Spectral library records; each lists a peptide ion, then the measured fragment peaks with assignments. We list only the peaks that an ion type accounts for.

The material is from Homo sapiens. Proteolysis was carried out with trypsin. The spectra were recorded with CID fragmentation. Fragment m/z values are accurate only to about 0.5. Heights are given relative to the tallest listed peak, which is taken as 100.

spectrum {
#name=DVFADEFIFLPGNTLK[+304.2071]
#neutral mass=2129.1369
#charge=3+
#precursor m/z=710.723
Ion m/z | I(rel) | label
:--- | :--- | :---
362.2 | 3.73 | b3
451.4 | 48.07 | y1
452.4 | 8.26 | y1 isotope
467.5 | 100.00 | y6^2+
524.0 | 63.43 | y7^2+
564.5 | 23.36 | y2
565.5 | 3.61 | y2 isotope
588.5 | 14.45 | y8-18^2+
597.3 | 18.02 | y8^2+
654.1 | 22.06 | y9^2+
665.6 | 2.88 | y3
677.4 | 5.74 | b6
824.4 | 11.03 | b7
825.4 | 5.04 | b7 isotope
831.7 | 13.21 | b15-18^2+
836.6 | 3.19 | y5
840.4 | 11.37 | b15^2+
849.8 | 2.82 | y12^2+
876.2 | 10.53 | y13-18^2+
915.7 | 3.15 | y6-18
933.7 | 3.87 | y6
934.7 | 2.31 | y6 isotope
937.5 | 21.66 | b8
938.5 | 12.42 | b8 isotope
958.7 | 5.07 | y14^2+
1084.6 | 22.17 | b9
1085.7 | 17.07 | b9 isotope
1197.7 | 32.23 | b10
1198.8 | 24.21 | b10 isotope
}
Match probability: 99%

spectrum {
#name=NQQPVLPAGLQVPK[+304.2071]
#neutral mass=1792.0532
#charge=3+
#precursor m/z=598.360
Ion m/z | I(rel) | label
:--- | :--- | :---
274.8 | 16.25 | y2^2+
324.4 | 2.61 | y3^2+
371.3 | 5.10 | b3
451.5 | 17.30 | y1
452.4 | 1.86 | y1 isotope
548.5 | 94.68 | y2
549.5 | 8.17 | y2 isotope
557.5 | 20.85 | y8^2+
564.9 | 11.13 | b11-18^2+
574.1 | 8.75 | b11^2+
614.0 | 9.09 | y9^2+
623.6 | 100.00 | b12^2+
647.6 | 4.17 | y3
672.1 | 4.23 | b13^2+
680.5 | 24.12 | b6
681.6 | 4.11 | b6 isotope
712.2 | 4.14 | y11^2+
905.7 | 1.98 | b9
1146.9 | 3.28 | b11
1246.0 | 7.10 | b12
}
Match probability: 99%